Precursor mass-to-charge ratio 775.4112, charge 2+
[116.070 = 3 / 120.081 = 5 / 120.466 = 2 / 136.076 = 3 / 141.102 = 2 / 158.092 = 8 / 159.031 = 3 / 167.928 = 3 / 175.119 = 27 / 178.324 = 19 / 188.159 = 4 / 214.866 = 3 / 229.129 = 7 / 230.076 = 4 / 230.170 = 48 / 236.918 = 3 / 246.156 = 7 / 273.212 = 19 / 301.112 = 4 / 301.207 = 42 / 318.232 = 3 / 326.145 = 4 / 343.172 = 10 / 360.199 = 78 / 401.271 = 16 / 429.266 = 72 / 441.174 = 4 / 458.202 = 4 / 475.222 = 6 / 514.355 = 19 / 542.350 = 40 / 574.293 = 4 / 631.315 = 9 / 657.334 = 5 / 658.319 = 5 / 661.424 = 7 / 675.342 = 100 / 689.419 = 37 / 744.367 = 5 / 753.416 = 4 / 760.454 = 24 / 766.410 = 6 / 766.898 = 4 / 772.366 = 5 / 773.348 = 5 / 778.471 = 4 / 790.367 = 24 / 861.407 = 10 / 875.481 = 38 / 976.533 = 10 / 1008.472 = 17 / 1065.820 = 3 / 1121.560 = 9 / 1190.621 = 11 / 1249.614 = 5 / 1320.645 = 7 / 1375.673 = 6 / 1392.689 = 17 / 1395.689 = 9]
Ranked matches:
#1 (tmt)-AQIFAN(deam)TVDNAR (prob. 99%)
Calculated monoisotopic mass: 1548.8099 Da | Matched intensity: 86% | Bond coverage: 11 of 11 | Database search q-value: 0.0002 | Protein's organism: Homo sapiens | Measured neutral mass: 1548.808 Da
Peak annotations:
- 675.342: y6+
- 360.199: y3+
- 429.266: b2+
- 230.170: tag ion
- 301.207: b1+
- 542.350: b3+
- 875.481: b6+
- 689.419: b4+
- 175.119: y1+
- 760.454: b5+
- 790.367: y7+
- 514.355: a3+
- 273.212: a1+
- 1008.472: y9+
- 401.271: a2+
- 1190.621: b9+
- 976.533: b7+
- 861.407: y8+
- 343.172: y3-NH3+
- 1121.560: y10+
- 158.092: y1-NH3+
- 246.156: y2+
- 229.129: y2-NH3+
- 661.424: a4+
- 766.410: p-H2O++
- 475.222: y4+
- 1249.614: y11+
- 773.348: y7-NH3+
- 772.366: y7-H2O+
- 658.319: y6-NH3+
- 657.334: y6-H2O+
- 120.081: F immonium
- 301.112: DNA internal
- 458.202: y4-NH3+
- 574.293: y5+
- 230.076: DN internal
- 766.898: p-NH3++

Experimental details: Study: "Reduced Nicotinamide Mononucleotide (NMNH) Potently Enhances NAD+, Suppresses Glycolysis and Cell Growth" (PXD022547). Species: Homo sapiens. Experimental condition: material: cultured cells. Proteins were proteolysed with trypsin. The peptide ions were fragmented by HCD; the mass spectrometer was Orbitrap Fusion Lumos.